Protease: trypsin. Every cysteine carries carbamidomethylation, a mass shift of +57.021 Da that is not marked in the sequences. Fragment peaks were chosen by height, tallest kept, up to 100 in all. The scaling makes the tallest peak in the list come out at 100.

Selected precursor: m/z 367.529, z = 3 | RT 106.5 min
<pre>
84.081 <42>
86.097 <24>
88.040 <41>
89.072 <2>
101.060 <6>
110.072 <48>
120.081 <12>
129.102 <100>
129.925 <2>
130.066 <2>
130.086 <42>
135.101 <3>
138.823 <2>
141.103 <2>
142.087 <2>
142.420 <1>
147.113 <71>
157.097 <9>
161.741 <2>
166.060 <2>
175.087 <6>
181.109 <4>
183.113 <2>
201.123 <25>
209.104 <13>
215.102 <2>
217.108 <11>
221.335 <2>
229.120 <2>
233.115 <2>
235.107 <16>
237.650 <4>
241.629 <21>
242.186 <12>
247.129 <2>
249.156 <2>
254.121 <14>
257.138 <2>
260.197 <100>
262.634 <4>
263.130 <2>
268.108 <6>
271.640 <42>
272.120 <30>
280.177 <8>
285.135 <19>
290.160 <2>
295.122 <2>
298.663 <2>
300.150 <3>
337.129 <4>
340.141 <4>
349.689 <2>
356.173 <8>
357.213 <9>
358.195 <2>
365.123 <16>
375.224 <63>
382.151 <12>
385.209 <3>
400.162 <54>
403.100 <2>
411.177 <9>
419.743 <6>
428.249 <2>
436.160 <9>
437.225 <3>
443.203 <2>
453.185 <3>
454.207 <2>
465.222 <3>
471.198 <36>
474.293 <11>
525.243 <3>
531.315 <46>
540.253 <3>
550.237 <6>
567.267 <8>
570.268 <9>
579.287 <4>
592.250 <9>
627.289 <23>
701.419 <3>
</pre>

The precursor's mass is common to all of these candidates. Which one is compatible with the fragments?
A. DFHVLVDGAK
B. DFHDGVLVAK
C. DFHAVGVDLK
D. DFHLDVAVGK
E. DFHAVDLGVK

The peptide is DFHAVGVDLK (C).

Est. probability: 99%
Fragment matches: 129.102: y1-H2O | 260.197: y2 | 147.113: y1 | 375.224: y3 | 400.162: b3 | 110.072: imm. H | 531.315: y5 | 130.086: y1-NH3 | 84.081: imm. K-NH3 | 88.040: a1 | 471.198: b4 | 201.123: internal DL-CO | 86.097: imm. L/I | 627.289: b6 | 285.135: internal FH | 235.107: a2 | 209.104: internal HA | 382.151: b3-H2O | 242.186: y2-H2O | 120.081: imm. F | 474.293: y4 | 157.097: internal VG | 570.268: b5 | 357.213: y3-H2O | 356.173: internal FHA | 419.743: y8²⁺ | 181.109: internal HA-CO | 237.650: y4²⁺ | 701.419: y7 | 453.185: b4-H2O | 385.209: internal GVDL | 443.203: a4 | 257.138: internal FH-CO | 358.195: y3-NH3 | 215.102: internal VD | 229.120: internal DL